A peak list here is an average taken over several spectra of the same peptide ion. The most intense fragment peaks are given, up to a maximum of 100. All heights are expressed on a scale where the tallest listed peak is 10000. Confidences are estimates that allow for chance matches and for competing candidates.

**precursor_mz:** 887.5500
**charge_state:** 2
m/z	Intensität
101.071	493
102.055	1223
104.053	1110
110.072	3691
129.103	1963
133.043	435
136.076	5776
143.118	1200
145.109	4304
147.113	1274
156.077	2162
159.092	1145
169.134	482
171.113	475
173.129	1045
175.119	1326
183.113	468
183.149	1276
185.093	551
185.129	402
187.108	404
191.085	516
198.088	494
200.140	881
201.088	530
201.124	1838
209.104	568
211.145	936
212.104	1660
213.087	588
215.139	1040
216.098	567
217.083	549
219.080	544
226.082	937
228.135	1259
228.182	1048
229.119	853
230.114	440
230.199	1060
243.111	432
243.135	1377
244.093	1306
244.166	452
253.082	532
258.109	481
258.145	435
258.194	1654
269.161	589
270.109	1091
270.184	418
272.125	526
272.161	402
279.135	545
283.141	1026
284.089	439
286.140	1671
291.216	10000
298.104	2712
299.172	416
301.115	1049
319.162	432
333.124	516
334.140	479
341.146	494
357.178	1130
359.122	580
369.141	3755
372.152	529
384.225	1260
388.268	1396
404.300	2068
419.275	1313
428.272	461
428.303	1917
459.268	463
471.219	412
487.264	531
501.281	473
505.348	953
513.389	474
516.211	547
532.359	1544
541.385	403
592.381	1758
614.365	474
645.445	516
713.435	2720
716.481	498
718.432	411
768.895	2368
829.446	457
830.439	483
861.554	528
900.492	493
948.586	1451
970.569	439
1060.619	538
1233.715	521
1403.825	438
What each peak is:
| m/z | ion |
|---|---|
| 145.109 | tag ion |
| 228.135 | internal-GLG |
| 230.199 | a(1) |
| 258.145 | internal-ISG |
| 258.194 | b(1) |
| 270.184 | internal-GLV |
| 286.140 | internal-LGD |
| 291.216 | y(1) |
| 404.300 | y(2) |
| 428.303 | b(3) |
| 505.348 | y(3) |
| 513.389 | a(4) |
| 541.385 | b(4) |
| 592.381 | y(4) |
| 713.435 | b(6) |
| 861.554 | y(7) |
| 948.586 | y(8) |
| 970.569 | b(9) |
| 1233.715 | y(11) |
| 1403.825 | y(13) |
First choice: (+144.10)-LLGLGDISGLVSTIK(+144.10) (0.99)
Calculated monoisotopic mass: 1773.0855 Da; Bond coverage: 12 of 14

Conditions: organism=Plasmodium falciparum. Method used for fragmentation: HCD.